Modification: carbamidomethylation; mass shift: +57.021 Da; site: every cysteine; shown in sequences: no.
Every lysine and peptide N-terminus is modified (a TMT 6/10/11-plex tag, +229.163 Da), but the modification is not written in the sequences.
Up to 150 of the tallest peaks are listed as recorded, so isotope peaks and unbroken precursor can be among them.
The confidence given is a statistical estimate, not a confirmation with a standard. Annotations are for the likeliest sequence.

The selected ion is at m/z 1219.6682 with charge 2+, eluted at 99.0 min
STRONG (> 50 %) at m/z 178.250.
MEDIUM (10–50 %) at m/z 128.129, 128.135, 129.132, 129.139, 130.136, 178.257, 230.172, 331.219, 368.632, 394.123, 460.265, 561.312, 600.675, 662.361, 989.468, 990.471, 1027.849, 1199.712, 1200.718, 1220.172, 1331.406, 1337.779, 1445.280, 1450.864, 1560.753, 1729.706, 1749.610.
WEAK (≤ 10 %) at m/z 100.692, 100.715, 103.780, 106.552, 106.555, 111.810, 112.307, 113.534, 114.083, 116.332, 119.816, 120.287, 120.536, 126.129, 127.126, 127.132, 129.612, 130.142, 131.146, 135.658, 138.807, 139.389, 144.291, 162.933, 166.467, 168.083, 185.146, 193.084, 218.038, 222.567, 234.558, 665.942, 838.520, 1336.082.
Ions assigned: 1199.712 (y12) | 331.219 (b1) | 460.265 (b2) | 561.312 (b3) | 662.361 (b4) | 989.468 (b7) | 230.172 (cleaved tag) | 126.129 (reporter) | 127.126 (reporter) | 127.132 (reporter) | 128.129 (reporter) | 128.135 (reporter) | 129.132 (reporter) | 129.139 (reporter) | 130.136 (reporter) | 130.142 (reporter) | 131.146 (reporter) | 990.471 (b7 13C)
Candidate sequences:
1. TETTPDDIHGILAAQGILTSR [0.90]
Chemical formula: C102[13C]4H177N28[15N]O36; Intensity explained: 34%; Cleavages seen: 6 of 20; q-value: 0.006; Protein: Pyruvate, phosphate dikinase (Dhaf_4251, B8FUI7); Measured neutral mass: 2437.322 Da; Residues whose order the peaks leave open: P5-D7, I8-H9, G10-R21

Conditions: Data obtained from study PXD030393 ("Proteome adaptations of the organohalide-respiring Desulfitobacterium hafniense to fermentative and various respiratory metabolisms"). Source organism: Desulfitobacterium hafniense DCB-2. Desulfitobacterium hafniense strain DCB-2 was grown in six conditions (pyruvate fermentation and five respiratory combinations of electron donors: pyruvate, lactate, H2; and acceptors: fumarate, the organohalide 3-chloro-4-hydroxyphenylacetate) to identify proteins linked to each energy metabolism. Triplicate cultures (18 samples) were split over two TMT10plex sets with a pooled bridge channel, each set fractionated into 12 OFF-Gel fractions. The sample: strain: DCB-2; material: cells; extract: OFF-Gel peptide fraction; fraction: 02. The proteins were cleaved with trypsin. The instrument in this experiment was Orbitrap Fusion Lumos; ions were fragmented by HCD.